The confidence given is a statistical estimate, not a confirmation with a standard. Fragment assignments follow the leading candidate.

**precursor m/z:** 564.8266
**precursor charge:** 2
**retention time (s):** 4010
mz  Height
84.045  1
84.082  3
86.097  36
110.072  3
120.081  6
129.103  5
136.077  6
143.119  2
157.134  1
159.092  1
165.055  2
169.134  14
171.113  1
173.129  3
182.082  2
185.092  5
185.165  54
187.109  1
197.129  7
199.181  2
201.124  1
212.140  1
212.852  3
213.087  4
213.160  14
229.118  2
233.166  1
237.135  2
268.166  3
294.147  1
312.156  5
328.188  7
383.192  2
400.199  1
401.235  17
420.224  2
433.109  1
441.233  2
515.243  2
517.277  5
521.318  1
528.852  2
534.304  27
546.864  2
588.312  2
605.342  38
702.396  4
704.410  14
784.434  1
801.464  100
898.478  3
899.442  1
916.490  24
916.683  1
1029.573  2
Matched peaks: y_7 801.464; a_2 185.165; y_5 605.342; immonium L/I 86.097; y_4 534.304; y_8 916.490; y_7(2+) 401.235; y_6 704.410; b_2 213.160; int. PV-28 169.134; int. PV 197.129; b_3 328.188; immonium Y 136.077; int. DP-28 185.092; int. DPV 312.156; y_4-17 517.277; int. DP 213.087; int. PVA 268.166; y_8-18 898.478; int. DPVA 383.192; int. VA-28 143.119; y_5-17 588.312; y_3-17 420.224; y_9 1029.573; int. ID 229.118; int. ID-28 201.124; y_7-17 784.434; int. PVAPR 521.318; int. VA 171.113
ID: VIDPVAPRYV [high, 99%]
Molecular formula: C53H85N13O14
Explained intensity: 88%
Bonds covered: 6 of 9
Order not fixed by the main ion series: P7-V10

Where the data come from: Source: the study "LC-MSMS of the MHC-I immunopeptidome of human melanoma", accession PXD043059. Material from Homo sapiens was analysed. Sample details: extract: MHC class I immunoprecipitated peptides. No protease step here; the peptides were measured undigested. The instrument in this experiment was orbitrap.